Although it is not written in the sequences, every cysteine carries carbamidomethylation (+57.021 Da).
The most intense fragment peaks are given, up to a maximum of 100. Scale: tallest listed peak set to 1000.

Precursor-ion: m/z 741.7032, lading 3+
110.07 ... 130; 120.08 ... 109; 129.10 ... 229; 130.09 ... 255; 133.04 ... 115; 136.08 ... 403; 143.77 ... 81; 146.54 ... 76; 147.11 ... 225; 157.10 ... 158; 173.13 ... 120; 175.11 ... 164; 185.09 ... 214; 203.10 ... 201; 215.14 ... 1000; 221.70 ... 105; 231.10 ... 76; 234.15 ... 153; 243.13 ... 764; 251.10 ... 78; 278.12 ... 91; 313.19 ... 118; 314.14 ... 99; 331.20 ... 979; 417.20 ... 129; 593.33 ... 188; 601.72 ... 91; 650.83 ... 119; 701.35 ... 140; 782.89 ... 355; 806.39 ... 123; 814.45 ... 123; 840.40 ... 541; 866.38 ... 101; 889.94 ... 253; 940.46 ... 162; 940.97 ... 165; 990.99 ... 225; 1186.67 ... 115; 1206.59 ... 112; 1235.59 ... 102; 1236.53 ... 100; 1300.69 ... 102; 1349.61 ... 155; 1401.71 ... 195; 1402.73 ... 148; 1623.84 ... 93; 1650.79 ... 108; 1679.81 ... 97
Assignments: y1 +K at 147.11 | y2 +S at 234.15 | y3 +P at 331.20 | y7 at 814.45 | y10(2+) +SQR at 593.33 | y11(2+) +D at 650.83 | y12 +T at 1401.71 | y12(2+) at 701.35 | y13(2+) +Y at 782.89 | y14 +N[+0.9840] at 1679.81 | y14(2+) at 840.40 | y15(2+) +V at 889.94 | y16(2+) +T at 940.46 | y17(2+) +T at 990.99 | b2 +LE at 243.13 | y1-H2O at 129.10 | y1-NH3 at 130.09 | y3-H2O at 313.19 | y3-H2O(2+) at 157.10 | b11-NH3 at 1236.53 | a2 at 215.14 | TT-CO internal at 175.11 | PS internal at 185.09 | TT internal at 203.10 | ET internal at 231.10 | immonium C(cam) at 133.04 | immonium Y at 136.08
Match: LETTVN[+0.9840]YTDSQRPICLPSK - confident, 99%
Modifications: deamidation on N6
Calculated mass: 2222.0889 Da
Precursor error: -0.5 ppm
Bond coverage: 12 of 18
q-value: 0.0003

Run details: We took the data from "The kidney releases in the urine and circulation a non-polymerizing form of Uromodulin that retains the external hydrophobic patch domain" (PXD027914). Sample source (organism): Homo sapiens. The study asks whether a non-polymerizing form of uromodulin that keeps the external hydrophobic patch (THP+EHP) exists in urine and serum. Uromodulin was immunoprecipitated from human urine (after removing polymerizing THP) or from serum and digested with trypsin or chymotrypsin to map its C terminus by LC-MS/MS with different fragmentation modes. Digestion enzyme: trypsin. The spectra were recorded with HCD fragmentation.